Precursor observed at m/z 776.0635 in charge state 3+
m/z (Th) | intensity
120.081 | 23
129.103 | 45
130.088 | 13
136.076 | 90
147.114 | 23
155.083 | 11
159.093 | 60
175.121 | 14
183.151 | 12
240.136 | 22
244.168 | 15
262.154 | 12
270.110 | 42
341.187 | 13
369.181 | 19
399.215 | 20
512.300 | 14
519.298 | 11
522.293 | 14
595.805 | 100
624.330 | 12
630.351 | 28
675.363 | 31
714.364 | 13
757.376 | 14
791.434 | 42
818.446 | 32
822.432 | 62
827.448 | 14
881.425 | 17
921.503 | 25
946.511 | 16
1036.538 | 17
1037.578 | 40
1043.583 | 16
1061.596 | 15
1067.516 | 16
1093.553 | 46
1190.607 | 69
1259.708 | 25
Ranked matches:
* KM(ox)YEEALWPGWKPFDITAK (60%)
What each peak is: imm(F) at 120.081, y1-H2O at 129.103, y1-NH3 at 130.088, imm(Y) at 136.076, y1 at 147.114, imm(W) at 159.093, y11²⁺ at 630.351, y12-H2O²⁺ at 714.364, y7 at 791.434, b7 at 881.425

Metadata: The analysed material came from Saccharomyces cerevisiae. enzyme=trypsin. Ion dissociation was performed by HCD.